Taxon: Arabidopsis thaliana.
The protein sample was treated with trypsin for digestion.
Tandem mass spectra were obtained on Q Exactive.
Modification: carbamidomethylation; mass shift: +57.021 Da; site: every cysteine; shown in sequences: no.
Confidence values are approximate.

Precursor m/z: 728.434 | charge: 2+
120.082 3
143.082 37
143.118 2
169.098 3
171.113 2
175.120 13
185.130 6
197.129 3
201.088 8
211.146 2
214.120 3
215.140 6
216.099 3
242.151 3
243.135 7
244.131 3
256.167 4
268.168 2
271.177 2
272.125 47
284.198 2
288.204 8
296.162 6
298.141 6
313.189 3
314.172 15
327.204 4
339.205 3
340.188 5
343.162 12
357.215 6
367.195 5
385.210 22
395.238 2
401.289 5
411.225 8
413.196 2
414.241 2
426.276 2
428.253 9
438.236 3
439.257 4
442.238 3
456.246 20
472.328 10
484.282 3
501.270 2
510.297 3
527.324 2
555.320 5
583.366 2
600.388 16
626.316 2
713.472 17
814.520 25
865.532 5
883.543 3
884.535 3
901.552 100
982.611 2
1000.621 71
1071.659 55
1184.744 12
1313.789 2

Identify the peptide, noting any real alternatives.
AAELAVSTLQALLR (near certain)

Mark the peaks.
b2 143.082; int. AV-28 143.118; int. AV 171.113; y1 175.120; int. LA 185.130; int. TL-18 197.129; int. AE 201.088; int. TL 215.140; int. LQ 242.151; int. EL 243.135; a3 244.131; y2-17 271.177; b3 272.125; int. LAV 284.198; y2 288.204; int. AEL-18 296.162; int. LQA 313.189; int. AEL 314.172; a4 357.215; b4 385.210; y3 401.289; int. LQAL 426.276; a5 428.253; b5-18 438.236; b5 456.246; y4 472.328; y10-18(2+) 527.324; b6 555.320; y5 600.388; y6 713.472; y7 814.520; y8-18 883.543; y8 901.552; y9-18 982.611; y9 1000.621; y10 1071.659; y11 1184.744; y12 1313.789

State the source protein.
Pyridoxal kinase (PK, Q8W1X2), residues 254 to 267; it is shared, with other genes numbering 1.

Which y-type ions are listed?
y1, y2, y3, y4, y5, y6, y7, y8, y9, y10, y11 and y12.

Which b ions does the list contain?
b2, b3, b4, b5 and b6.

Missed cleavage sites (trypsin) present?
None were missed.